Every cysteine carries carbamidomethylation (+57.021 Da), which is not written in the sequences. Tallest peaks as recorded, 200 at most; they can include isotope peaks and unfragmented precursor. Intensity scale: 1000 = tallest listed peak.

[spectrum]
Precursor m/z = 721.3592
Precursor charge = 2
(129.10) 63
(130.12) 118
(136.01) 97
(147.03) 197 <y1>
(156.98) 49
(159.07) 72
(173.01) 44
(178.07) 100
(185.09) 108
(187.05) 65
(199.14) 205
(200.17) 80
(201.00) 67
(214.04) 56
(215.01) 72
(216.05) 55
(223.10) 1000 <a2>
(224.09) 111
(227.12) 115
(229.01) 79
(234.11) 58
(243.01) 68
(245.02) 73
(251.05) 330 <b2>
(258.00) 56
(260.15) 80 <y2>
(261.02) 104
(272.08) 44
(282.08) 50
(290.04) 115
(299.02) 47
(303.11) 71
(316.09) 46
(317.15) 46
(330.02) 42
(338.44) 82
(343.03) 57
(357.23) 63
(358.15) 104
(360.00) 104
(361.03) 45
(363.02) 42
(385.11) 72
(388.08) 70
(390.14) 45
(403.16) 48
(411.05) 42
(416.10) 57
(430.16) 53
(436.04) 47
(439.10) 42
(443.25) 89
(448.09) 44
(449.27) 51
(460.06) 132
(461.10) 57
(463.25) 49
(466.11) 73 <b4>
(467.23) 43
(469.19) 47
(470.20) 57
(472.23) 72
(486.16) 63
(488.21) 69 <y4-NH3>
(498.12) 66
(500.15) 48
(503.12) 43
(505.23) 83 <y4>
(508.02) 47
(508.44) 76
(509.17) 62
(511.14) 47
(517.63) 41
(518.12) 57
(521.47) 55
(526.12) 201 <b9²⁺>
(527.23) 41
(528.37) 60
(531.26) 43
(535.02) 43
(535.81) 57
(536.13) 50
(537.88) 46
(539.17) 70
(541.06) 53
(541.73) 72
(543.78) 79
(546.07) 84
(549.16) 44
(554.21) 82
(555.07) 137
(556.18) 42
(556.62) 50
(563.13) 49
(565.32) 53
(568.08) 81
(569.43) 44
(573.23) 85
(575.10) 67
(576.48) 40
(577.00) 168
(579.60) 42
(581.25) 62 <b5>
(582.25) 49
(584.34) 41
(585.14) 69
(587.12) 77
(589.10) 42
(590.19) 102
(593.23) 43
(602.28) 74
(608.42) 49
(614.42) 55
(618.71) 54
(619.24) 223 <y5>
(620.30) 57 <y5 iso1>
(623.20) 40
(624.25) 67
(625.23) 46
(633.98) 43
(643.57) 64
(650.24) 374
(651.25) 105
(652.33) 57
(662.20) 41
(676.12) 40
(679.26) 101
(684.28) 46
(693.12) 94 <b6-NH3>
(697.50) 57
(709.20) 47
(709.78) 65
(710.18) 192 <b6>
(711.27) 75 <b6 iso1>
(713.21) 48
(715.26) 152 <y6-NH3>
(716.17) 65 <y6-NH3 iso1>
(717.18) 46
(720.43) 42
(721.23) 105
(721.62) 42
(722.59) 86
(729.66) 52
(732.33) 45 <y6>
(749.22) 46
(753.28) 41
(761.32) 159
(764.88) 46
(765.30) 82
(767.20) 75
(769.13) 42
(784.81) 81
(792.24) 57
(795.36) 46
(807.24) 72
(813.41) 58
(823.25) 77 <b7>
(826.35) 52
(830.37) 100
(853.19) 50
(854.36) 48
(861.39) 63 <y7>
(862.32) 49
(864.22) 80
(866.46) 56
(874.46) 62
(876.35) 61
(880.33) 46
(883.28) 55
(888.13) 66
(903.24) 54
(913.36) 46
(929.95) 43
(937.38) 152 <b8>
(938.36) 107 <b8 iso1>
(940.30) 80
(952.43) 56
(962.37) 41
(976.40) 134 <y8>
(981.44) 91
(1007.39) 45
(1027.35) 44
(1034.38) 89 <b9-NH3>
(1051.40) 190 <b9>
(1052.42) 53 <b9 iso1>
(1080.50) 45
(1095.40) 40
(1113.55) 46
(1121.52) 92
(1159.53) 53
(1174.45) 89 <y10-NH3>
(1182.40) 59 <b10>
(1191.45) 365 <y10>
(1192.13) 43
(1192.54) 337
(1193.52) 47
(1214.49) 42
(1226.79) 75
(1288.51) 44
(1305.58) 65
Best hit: HISQDELNNMLK
How sure: 99%
Next best: none in contention
Calculated monoisotopic mass: 1440.7031 Da; Cleavages seen: 9 of 11; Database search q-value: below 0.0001; Protein match: DUF4090 domain-containing protein (Tery_4020, Q10XI6); Observed mass: 1440.704 Da; Order not fixed by the main ion series: H1-I2, S3-Q4

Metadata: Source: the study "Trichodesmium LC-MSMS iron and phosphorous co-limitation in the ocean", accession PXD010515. The sample is from Trichodesmium erythraeum IMS101. Recorded for this sample: strain: IMS101. Proteins were cut into peptides with trypsin. The instrument in this experiment was Orbitrap Fusion. Fragment tolerance: 0.5 m/z.